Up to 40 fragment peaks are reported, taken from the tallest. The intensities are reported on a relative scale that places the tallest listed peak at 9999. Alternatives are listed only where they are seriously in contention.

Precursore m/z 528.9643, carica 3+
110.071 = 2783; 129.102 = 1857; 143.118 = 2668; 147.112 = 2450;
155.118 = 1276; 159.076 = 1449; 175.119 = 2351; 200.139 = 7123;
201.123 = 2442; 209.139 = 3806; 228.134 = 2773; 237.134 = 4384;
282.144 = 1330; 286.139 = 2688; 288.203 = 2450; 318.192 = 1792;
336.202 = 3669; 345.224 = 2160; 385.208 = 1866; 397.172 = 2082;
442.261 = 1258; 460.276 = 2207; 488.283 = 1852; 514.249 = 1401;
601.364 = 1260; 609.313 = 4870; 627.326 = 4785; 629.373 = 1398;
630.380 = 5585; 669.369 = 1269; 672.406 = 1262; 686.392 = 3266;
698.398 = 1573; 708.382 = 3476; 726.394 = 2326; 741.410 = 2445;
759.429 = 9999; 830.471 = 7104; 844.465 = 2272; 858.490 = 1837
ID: HVVFGSVVEGLDVVK picked at isotope +1
How sure: fairly high, 90%
Calculated mass: 1582.8719 Da; Intensity explained: 57%; Cleavages seen: 8 of 14; Observed mass: 1583.871 Da (M+1 peak)
Matched peaks:
110.071 = 2783 (Imm-H); 129.102 = 1857 (y1-H2O); 143.118 = 2668 (unassigned); 147.112 = 2450 (y1);
155.118 = 1276 (unassigned); 159.076 = 1449 (unassigned); 175.119 = 2351 (unassigned); 200.139 = 7123 (unassigned);
201.123 = 2442 (unassigned); 209.139 = 3806 (a2); 228.134 = 2773 (unassigned); 237.134 = 4384 (b2);
282.144 = 1330 (unassigned); 286.139 = 2688 (internal VEG); 288.203 = 2450 (unassigned); 318.192 = 1792 (b3-H2O);
336.202 = 3669 (b3); 345.224 = 2160 (unassigned); 385.208 = 1866 (internal VVEG); 397.172 = 2082 (unassigned);
442.261 = 1258 (y4-H2O); 460.276 = 2207 (y4); 488.283 = 1852 (unassigned); 514.249 = 1401 (unassigned);
601.364 = 1260 (unassigned); 609.313 = 4870 (b6-H2O); 627.326 = 4785 (b6); 629.373 = 1398 (unassigned);
630.380 = 5585 (y6); 669.369 = 1269 (unassigned); 672.406 = 1262 (unassigned); 686.392 = 3266 (unassigned);
698.398 = 1573 (a7); 708.382 = 3476 (b7-H2O); 726.394 = 2326 (b7); 741.410 = 2445 (y7-H2O);
759.429 = 9999 (y7); 830.471 = 7104 (unassigned); 844.465 = 2272 (unassigned); 858.490 = 1837 (y8)

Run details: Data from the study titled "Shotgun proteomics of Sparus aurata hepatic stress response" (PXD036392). The material is from Sparus aurata. Cleavage enzyme: trypsin. The mass spectrometer was Q Exactive.